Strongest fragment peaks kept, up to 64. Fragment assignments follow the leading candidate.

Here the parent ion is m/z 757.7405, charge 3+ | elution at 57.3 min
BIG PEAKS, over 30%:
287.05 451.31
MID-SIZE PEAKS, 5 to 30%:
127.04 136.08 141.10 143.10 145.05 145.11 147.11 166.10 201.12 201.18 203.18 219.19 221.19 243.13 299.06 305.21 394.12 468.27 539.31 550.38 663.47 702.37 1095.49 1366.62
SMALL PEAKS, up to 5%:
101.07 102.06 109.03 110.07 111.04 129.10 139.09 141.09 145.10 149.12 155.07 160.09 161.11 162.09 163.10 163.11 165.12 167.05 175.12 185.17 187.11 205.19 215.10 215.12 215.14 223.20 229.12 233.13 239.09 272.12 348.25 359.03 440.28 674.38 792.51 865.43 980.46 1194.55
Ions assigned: 451.31: y_1; 550.38: y_2; 663.47: y_3; 792.51: y_4; 468.27: b_1; 539.31: b_2; 702.37: b_3; 865.43: b_4; 980.46: b_5; 1095.49: b_6; 1194.55: b_7; 440.28: a_1; 674.38: a_3; 272.12: internal DVG; 394.12: internal YDD; 102.06: imm. E; 136.08: imm. Y; 305.21: intact tag
Peptide: (itraq8)-YAYYDDVGDLELVK(itraq8) 99%
Mods: an iTRAQ 8-plex tag on the N-terminus and an iTRAQ 8-plex tag on K14
Calculated monoisotopic mass: 2270.1932 Da
Backbone bonds with an ion: 11 of 13
Measured neutral mass: 2270.200 Da

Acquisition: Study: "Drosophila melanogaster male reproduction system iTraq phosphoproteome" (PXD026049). The sample was sourced from Drosophila melanogaster. Recorded for this sample: material: male reproductive system (testis, accessory gland, ejaculatory duct, ejaculatory bulb); extract: TiO2 phosphopeptide enrichment; mixed conditions: Wolbachia wMel-infected and uninfected males, 3 replicates each. Proteolysis was carried out with trypsin. Fragmentation: HCD; instrument: Q Exactive HF.